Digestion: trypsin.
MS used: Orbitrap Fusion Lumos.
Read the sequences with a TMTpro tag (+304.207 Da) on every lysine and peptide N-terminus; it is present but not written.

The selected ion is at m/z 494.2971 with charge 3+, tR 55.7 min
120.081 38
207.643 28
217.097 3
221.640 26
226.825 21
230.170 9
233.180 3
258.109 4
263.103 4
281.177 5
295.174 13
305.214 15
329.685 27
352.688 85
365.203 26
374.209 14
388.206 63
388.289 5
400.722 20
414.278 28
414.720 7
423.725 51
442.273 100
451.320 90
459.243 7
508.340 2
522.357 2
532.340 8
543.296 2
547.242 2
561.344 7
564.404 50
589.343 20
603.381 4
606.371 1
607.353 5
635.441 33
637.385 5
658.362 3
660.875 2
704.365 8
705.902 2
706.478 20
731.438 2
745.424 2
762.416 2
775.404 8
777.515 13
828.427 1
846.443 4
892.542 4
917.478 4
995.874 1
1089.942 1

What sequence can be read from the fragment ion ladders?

Precursor (3+) at m/z 494.2971: neutral mass 1479.869 Da.

The y series goes from the C-terminus, and its starting value is water plus a proton (19.018):
y1 451.320: +432.302 = K(+304.21)
y2 564.404: +113.084 = L/I
y3 635.441: +71.037 = A
y4 706.478: +71.037 = A
y5 777.515: +71.037 = A
y6 892.542: +115.027 = possibly D
From the last y ion to the intact peptide (MH+): 588.33 = tentatively F + H, after taking off the terminal +304.21, order unknown

Reading from the N-terminal end, the b series starts at a proton (1.007):
b1 442.273: +441.266 = H with the terminal +304.21
b2 589.343: +147.070 = F
b3 704.365: +115.022 = possibly D
b4 775.404: +71.039 = A
b5 846.443: +71.039 = A
b6 917.478: +71.035 = A
Going from the last b ion to the whole peptide (MH+ minus water): 545.39 = tentatively K(+304.21) + L/I, order unknown

From these steps alone: HF<115.022>AAALK. L is written for L/I.

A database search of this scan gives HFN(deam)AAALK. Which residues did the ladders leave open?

Gap 115.022 -> N(deam) (115.027)
Calculated mass 1479.869 Da; observed 1479.869 Da.

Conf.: near certain, 99%
Peak assignments:
y1	451.320
y2	564.404
y3	635.441
y4	706.478
y5	777.515
y6	892.542
b1	442.273
b1(2+)	221.640
b2	589.343
b2(2+)	295.174
b3	704.365
b3(2+)	352.688
b4	775.404
b4(2+)	388.206
b5	846.443
b5(2+)	423.725
b6	917.478
b6(2+)	459.243
b5-H2O	828.427
b5-H2O(2+)	414.720
a1	414.278
a2	561.344
internal-N(deam)AA	258.109
internal-FN(deam)	263.103
Imm-F	120.081
whole tag	305.214